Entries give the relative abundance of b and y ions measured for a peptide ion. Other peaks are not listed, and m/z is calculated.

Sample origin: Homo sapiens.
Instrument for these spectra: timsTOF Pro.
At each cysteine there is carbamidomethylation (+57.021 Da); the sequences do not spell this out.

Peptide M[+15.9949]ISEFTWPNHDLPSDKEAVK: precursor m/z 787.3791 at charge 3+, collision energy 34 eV
261.127: 70% <b2>
348.159: 40% <b3>
477.201: 39% <b4>
574.356: 49% <y5>
624.270: 50% <b5>
725.317: 24% <b6>
725.370: 38% <y13++>
776.415: 60% <y7>
818.410: 27% <y14++>
868.934: 40% <y15++>
873.468: 29% <y8>
942.468: 100% <y16++>
1006.989: 33% <y17++>
1050.505: 56% <y18++>
1107.047: 41% <y19++>
1238.638: 17% <y11>

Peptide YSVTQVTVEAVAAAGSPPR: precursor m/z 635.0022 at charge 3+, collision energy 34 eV
369.224: 18% <y3>
451.219: 24% <b4>
456.257: 25% <y4>
513.272: 100% <y11++>
513.278: 29% <y5>
579.277: 29% <b5>
584.315: 52% <y6>
655.352: 44% <y7>
678.346: 13% <b6>
726.389: 24% <y8>
779.393: 22% <b7>
825.458: 22% <y9>
878.462: 21% <b8>
896.495: 25% <y10>
1007.504: 7% <b9>
1025.537: 14% <y11>
1078.542: 10% <b10>
1124.606: 18% <y12>
1225.654: 14% <y13>
1324.722: 5% <y14>
1452.781: 18% <y15>

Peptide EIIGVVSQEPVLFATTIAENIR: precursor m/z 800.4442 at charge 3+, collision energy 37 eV
356.218: 37% <b3>
402.246: 75% <y3>
459.256: 63% <y8++>
512.308: 75% <b5>
531.289: 47% <y4>
602.326: 100% <y5>
611.376: 84% <b6>
715.410: 64% <y6>
816.457: 30% <y7>
917.505: 39% <y8>
955.509: 57% <b9>
988.542: 44% <y9>
1022.557: 42% <y19++>
1135.611: 22% <y10>
1151.631: 32% <b11>
1248.695: 13% <y11>
1347.763: 28% <y12>

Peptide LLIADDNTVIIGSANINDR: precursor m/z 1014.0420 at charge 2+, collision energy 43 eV
340.259: 54% <b3>
404.189: 58% <y3>
411.297: 62% <b4>
526.324: 100% <b5>
631.316: 52% <y5>
641.350: 46% <b6>
702.353: 37% <y6>
755.393: 55% <b7>
846.406: 73% <y8>
955.509: 6% <b9>
959.490: 43% <y9>
1068.594: 5% <b10>
1072.575: 61% <y10>
1171.643: 34% <y11>
1181.678: 8% <b11>
1272.691: 34% <y12>
1386.734: 32% <y13>
1616.787: 33% <y15>

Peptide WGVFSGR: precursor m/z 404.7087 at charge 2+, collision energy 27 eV
244.108: 66% <b2>
319.172: 36% <y3>
466.241: 56% <y4>
565.309: 34% <y5>
622.331: 100% <y6>